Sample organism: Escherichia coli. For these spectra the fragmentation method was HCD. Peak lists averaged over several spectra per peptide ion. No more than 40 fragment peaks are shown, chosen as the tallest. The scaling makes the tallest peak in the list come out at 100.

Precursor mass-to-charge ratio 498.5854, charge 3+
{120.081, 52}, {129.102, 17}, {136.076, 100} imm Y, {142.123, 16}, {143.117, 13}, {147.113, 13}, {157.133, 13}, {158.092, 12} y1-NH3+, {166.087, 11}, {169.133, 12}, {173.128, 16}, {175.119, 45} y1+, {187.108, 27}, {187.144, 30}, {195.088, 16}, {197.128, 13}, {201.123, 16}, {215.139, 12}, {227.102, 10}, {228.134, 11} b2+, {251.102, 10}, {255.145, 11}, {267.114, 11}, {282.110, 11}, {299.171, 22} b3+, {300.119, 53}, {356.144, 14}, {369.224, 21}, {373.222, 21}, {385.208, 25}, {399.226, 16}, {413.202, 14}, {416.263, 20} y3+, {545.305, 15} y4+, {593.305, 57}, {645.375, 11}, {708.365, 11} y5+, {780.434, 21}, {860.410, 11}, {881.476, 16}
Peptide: INAMLQDYELQR (secure)
Elemental formula: C64H104N18O21S
From protein: Anti-sigma-E factor RseA (rseA, P0AFX7)
Protein's organism: Escherichia coli
Stretches of unproven order: I1-N2, M4-D7, L10-Q11